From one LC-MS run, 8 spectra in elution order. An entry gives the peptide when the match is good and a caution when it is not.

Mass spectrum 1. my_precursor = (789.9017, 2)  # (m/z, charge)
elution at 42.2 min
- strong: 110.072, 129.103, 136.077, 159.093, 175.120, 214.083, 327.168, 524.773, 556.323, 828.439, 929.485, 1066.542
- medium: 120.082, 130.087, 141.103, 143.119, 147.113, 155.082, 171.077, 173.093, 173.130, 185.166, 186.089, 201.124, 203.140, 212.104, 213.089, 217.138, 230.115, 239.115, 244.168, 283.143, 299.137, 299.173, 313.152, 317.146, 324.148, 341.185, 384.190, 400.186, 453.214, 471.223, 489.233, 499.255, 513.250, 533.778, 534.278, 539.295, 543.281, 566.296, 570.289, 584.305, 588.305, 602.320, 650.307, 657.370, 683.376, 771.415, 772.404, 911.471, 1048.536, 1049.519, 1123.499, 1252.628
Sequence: [+27.9949]-NALWHTGNTPGQVR [90%]
Modified residues: formylation on the N-terminus; Calculated monoisotopic mass: 1577.7699 Da
Ion assignments: y1 (175.12), y5 (556.32), y6 (657.37), y7 (771.42), y8 (828.44), y9 (929.49), y10 (1066.54), y10^2 (533.78), y11 (1252.63), b2 (214.08), b3 (327.17), b4 (513.25), b5 (650.31), y5-NH3 (539.30), y9-H2O (911.47), y10-H2O (1048.54), y10-NH3 (1049.52), y10-H2O^2 (524.77), a2 (186.09), a3 (299.17), internal PG (155.08), internal HT (239.12), internal PGQ (283.14), internal NTP (313.15), internal WH (324.15), internal TPGQ (384.19), immonium H (110.07), immonium W (159.09), y10^2+i (534.28)

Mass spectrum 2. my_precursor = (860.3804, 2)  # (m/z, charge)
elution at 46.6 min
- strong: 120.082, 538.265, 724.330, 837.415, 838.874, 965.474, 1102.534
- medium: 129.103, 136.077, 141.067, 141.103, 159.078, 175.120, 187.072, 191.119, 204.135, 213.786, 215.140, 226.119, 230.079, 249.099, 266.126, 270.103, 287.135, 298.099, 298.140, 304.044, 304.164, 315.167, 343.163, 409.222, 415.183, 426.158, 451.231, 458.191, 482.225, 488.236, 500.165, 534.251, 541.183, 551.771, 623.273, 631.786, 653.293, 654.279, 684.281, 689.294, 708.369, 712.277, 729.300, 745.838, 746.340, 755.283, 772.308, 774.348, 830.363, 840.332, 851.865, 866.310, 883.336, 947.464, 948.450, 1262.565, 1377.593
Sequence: [+43.0058]-GELDC[+57.0215]HQLADSFRE [90%]
Modified residues: carbamylation on the N-terminus and carbamidomethylation on C5; Calculated monoisotopic mass: 1718.7318 Da; From protein: Insulin-like growth factor-binding protein 4 (IGFBP4, P22692)
Ion assignments: y2 (304.16), y3 (451.23), y4 (538.27), y5 (653.29), y6 (724.33), y7 (837.42), y8 (965.47), y9 (1102.53), y9^2 (551.77), y10 (1262.57), y10^2 (631.79), y11 (1377.59), y11^2 (689.29), y12^2 (745.84), b2 (230.08), b3 (343.16), b4 (458.19), b6 (755.28), b7 (883.34), y2-NH3 (287.14), y8-H2O (947.46), y8-NH3 (948.45), y10-NH3^2 (623.27), b7-NH3 (866.31), a3 (315.17), precursor-NH3^2 (851.87), internal AD-CO (159.08), internal AD (187.07), internal HQ (266.13), internal C[+57.0215]H-CO (270.10), internal C[+57.0215]H (298.10), internal C[+57.0215]HQ (426.16), internal DC[+57.0215]HQ (541.18), immonium F (120.08), y12^2+i (746.34)

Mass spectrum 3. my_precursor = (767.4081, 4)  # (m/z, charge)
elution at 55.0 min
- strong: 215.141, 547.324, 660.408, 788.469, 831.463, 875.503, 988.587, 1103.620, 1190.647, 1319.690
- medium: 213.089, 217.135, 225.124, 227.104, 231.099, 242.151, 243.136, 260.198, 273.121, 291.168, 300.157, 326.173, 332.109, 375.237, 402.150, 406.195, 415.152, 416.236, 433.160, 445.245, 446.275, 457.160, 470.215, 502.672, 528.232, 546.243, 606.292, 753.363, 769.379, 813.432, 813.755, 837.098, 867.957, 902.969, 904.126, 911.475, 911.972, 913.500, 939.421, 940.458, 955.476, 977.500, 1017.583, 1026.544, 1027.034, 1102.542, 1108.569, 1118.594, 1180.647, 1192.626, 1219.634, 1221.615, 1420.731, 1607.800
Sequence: TSQLN[+0.9840]VGTSTDVSLKITESDLSQLTASIR as its M+1 isotope [55%]; alternatively TSQ[+0.9840]LNVGTSTDVSLKITESDLSQLTASIR as its M+1 isotope [30%]
From protein: Filamin-C (FLNC, Q14315)
Ion assignments for the leading candidate: y3 (375.24), y4 (446.28), y5 (547.32), y6 (660.41), y7 (788.47), y8 (875.50), y9 (988.59), y10 (1103.62), y11 (1190.65), y12 (1319.69), y13 (1420.73), y15^2 (831.46), b5-NH3 (528.23), internal TE-H2O (213.09), internal IT (215.14), internal TE (231.10), internal QL (242.15), internal ESD (332.11), internal TESD (433.16)

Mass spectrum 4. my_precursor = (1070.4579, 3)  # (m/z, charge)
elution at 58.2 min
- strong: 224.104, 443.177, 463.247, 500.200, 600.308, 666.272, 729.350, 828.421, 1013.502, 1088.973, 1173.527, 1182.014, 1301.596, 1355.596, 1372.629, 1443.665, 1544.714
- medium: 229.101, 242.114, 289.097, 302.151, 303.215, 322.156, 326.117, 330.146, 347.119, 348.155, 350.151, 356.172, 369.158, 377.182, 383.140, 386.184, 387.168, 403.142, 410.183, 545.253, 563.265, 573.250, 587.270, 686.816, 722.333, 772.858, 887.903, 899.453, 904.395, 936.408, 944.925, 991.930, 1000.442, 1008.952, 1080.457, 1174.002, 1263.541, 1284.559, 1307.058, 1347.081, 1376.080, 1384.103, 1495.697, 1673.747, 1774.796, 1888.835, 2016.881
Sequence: no confident match

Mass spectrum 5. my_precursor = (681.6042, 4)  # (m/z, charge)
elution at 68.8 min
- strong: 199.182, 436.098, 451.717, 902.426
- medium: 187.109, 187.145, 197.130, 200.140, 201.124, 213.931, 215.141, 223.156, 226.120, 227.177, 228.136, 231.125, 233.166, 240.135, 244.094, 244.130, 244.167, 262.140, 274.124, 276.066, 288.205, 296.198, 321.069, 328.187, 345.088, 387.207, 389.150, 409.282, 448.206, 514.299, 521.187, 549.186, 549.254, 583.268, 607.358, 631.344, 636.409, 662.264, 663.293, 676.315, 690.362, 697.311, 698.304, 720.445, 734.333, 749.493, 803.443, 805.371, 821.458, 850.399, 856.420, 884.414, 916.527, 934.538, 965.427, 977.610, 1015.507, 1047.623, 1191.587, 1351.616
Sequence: LIC[+57.0215]C[+57.0215]DILDVLDKHLIPAANTGES[+27.9949]K [40%]
Ion assignments: y2 (262.14), y4 (448.21), y5 (549.25), y6 (663.29), y7 (734.33), y8 (805.37), y9 (902.43), y9^2 (451.72), y10 (1015.51), b2 (227.18), b3 (387.21), b5 (662.26), y2-H2O (244.13), y9-H2O (884.41), a2 (199.18), internal PAA (240.14), internal LDV (328.19), internal C[+57.0215]DI (389.15), internal C[+57.0215]C[+57.0215]D (436.10)

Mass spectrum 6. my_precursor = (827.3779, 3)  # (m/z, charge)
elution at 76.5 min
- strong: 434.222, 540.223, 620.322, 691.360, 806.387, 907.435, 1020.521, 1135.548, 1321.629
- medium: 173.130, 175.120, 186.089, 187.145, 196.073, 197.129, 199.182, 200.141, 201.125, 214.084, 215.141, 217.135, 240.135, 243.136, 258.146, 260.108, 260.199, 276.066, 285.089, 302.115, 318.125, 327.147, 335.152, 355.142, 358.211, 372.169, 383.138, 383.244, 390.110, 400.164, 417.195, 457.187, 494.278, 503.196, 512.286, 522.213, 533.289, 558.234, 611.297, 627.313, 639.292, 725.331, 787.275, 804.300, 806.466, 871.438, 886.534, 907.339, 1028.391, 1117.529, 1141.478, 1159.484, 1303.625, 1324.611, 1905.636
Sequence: [+27.9949]-GQWGTVC[+57.0215]DNLWDLTDASVVC[+57.0215]R [80%]
Ion assignments: y1 (175.12), y2 (335.15), y3 (434.22), y4 (533.29), y5 (620.32), y6 (691.36), y7 (806.39), y8 (907.44), y9 (1020.52), y10 (1135.55), y11 (1321.63), b2 (214.08), b3 (400.16), b4 (457.19), b5 (558.23), b10 (1159.48), y2-NH3 (318.13), y3-NH3 (417.20), y10-H2O (1117.53), y11-H2O (1303.63), b2-H2O (196.07), b3-NH3 (383.14), b5-H2O (540.22), b6-H2O (639.29), b9-H2O (1028.39), b10-H2O (1141.48), a2 (186.09), a3 (372.17), internal TV-CO (173.13), internal LT-CO (187.15), internal LT-H2O (197.13), internal TV (201.13), internal LT (215.14), internal GTV-H2O (240.14), internal GTV (258.15), internal VC[+57.0215] (260.11), internal C[+57.0215]D (276.07), internal WD (302.12), internal C[+57.0215]DN (390.11), internal C[+57.0215]DNL (503.20)

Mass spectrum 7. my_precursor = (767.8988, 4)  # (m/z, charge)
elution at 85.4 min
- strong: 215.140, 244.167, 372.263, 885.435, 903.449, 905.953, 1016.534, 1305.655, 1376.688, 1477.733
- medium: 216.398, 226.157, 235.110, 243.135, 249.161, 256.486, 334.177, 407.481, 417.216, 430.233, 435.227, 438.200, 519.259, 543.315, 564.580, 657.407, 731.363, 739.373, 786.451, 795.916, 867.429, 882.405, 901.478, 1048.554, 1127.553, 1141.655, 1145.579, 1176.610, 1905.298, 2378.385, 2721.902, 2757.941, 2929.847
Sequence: N[+0.9840]GSTLKETAIELGYLTAEQFDEWVKPK [95%]
Modified residues: deamidation on N1; Calculated monoisotopic mass: 3067.5390 Da; From protein: Fumarate hydratase, mitochondrial (FH, P07954)
Ion assignments: y2 (244.17), y3 (372.26), y5 (657.41), y6 (786.45), y7 (901.48), y8 (1048.55), y9 (1176.61), y10 (1305.66), y11 (1376.69), y12 (1477.73), y12^2 (739.37), y13^2 (795.92), y15^2 (905.95), b7 (731.36), b9 (903.45), b10 (1016.53), b11 (1145.58), y2-H2O (226.16), b9-H2O (885.44), b11-H2O (1127.55), internal TL (215.14), internal IE (243.14), internal LGY (334.18), internal KETA (430.23), internal GYLT (435.23)

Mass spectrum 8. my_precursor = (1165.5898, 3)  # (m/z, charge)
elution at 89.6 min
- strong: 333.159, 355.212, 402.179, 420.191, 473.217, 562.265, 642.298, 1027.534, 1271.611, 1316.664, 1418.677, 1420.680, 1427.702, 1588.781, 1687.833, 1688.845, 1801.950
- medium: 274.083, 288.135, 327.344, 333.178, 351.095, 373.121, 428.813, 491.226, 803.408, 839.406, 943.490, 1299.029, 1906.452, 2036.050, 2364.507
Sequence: [+57.0215]-FQSAAIGALQEASEAYLVGLFEDTNLC[+57.0215]AIHAK [40%]
Ion assignments: y3 (355.21), y9 (1027.53), y11 (1271.61), y12 (1418.68), y14 (1588.78), y15 (1687.83), b2 (333.16), b3 (420.19), b4 (491.23), b5 (562.27), b8 (803.41), b3-H2O (402.18), b4-H2O (473.22), y15+i (1688.85)

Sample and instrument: The analysed material came from Homo sapiens. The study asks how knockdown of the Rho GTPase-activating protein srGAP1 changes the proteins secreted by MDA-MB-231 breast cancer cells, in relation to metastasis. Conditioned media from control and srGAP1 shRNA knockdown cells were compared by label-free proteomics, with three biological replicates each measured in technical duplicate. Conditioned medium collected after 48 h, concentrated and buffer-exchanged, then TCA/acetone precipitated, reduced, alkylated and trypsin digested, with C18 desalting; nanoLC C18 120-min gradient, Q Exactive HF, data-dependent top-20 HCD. The sample: strain: MDA-MB-231; material: conditioned medium (secretome); health: breast cancer; time: 48 h conditioning. Digestion of the proteins employed trypsin. The peptides were measured on Q Exactive HF.